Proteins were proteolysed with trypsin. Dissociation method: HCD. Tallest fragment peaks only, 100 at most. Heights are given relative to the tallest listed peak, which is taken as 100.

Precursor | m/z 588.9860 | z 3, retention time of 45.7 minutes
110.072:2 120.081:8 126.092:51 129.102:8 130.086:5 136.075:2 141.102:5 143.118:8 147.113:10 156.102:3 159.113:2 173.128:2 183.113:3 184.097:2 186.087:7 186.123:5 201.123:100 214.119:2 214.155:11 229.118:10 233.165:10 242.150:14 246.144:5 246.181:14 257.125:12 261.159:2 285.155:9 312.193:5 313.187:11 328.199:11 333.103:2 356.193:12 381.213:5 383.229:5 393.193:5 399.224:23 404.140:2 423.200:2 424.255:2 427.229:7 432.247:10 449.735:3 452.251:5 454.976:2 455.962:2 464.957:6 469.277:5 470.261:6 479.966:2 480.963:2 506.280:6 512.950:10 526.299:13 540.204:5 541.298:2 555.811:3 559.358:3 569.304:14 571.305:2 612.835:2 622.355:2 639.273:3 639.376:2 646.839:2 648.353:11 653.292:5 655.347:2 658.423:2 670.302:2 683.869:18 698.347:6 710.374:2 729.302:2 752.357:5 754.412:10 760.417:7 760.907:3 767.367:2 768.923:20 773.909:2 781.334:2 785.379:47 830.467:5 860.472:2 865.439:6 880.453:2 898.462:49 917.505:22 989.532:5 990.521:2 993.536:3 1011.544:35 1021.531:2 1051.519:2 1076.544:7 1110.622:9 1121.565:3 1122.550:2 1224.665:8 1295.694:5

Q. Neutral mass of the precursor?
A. 1763.936 Da, where the mass equals 3 times (m/z − 1.00728).

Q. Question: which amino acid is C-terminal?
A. K, lysine.

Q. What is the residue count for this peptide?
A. Number of residues: 16.

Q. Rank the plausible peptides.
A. DIK[Acetyl]AANVLLSEHGEVK
Conf.: good
Competing matches: [Acetyl]-DIKAANVLLSEHGEVK [speculative]
Same sequence; the site is what is uncertain.

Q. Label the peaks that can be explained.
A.
y1: 147.113
y2: 246.181
y4: 432.247
y5: 569.304
y5++: 285.155
y6: 698.347
y7: 785.379
y7++: 393.193
y8: 898.462
y8++: 449.735
y9: 1011.544
y9++: 506.280
y10: 1110.622
y10++: 555.811
y11: 1224.665
y11++: 612.835
y12: 1295.694
y12++: 648.353
y13++: 683.869
y14++: 768.923
y14+++: 512.950
b2: 229.118
b3: 399.224
b4: 470.261
b5: 541.298
b6: 655.347
b7: 754.412
y1-H2O: 129.102
y1-NH3: 130.086
y7-H2O: 767.367
y8-H2O: 880.453
y9-H2O: 993.536
y14-NH3++: 760.417
b3-H2O: 381.213
b4-H2O: 452.251
a2: 201.123
int. AN: 186.087
int. NV-CO: 186.123
int. NV: 214.119
int. K[Acetyl]A-CO: 214.155
int. K[Acetyl]A: 242.150
int. AAN: 257.125
int. K[Acetyl]AA: 313.187
int. AANV: 356.193
int. HGEV: 423.200
int. K[Acetyl]AAN: 427.229
immonium H: 110.072
immonium K(ac)-NH3: 126.092
immonium K(ac): 143.118